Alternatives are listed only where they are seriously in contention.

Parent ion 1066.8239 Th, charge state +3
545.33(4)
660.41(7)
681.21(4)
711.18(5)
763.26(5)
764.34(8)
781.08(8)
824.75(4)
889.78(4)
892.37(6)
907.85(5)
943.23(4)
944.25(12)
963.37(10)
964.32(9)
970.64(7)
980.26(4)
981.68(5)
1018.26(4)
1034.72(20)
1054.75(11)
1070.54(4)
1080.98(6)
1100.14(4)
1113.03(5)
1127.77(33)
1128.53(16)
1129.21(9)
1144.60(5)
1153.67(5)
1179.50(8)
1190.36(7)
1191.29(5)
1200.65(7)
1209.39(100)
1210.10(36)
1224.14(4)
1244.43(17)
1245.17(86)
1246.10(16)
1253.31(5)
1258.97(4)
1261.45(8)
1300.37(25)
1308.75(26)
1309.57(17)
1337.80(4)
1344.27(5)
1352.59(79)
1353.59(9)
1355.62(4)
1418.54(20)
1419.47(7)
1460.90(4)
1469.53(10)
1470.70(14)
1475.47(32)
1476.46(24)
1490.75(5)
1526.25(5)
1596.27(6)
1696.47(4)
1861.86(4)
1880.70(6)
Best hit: FTDMSQAYDAEYQETVKQ(deam)VASEMGLDLK
Est. probability: 55%
Other possibilities: FTDMSQAYDAEYQ(deam)ETVKQVASEMGLDLK (30%); FTDMSQAYDAEYQETVKQVASEMGLDLK at M+1 (5%)
Protein match: Purine nucleoside phosphorylase (C8U37_10758, A0A2T5ILJ2) | Position in protein: 154-181 | Neutral mass: 3197.450 Da
Peaks accounted for (best match):
y5	545.33
y12++	660.41
b7-H2O	763.26
b7	781.08
y8	892.37
b8	944.25
y9	963.37
y17++	970.64
y18++	1034.72
y19++	1070.54
y20++	1127.77
y21++	1209.39
y22++	1245.17
y23-H2O++ or y23-NH3++	1300.37
y23++	1308.75
y24++	1352.59
y13	1418.54
y13 iso1	1419.47
y26++	1475.47
y27++	1526.25

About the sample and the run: The biological source of the sample is Trichococcus patagoniensis. The sample: strain: DSM 18806T; material: cells; treatment: growth at 30 °C; extract: French press lysate, in-gel tryptic digest; fraction: gel slice c. The proteins had been digested by trypsin. MS/MS on LTQ Orbitrap, fragmentation by CID. Fragments were measured at unit resolution, so match them within 0.5 m/z.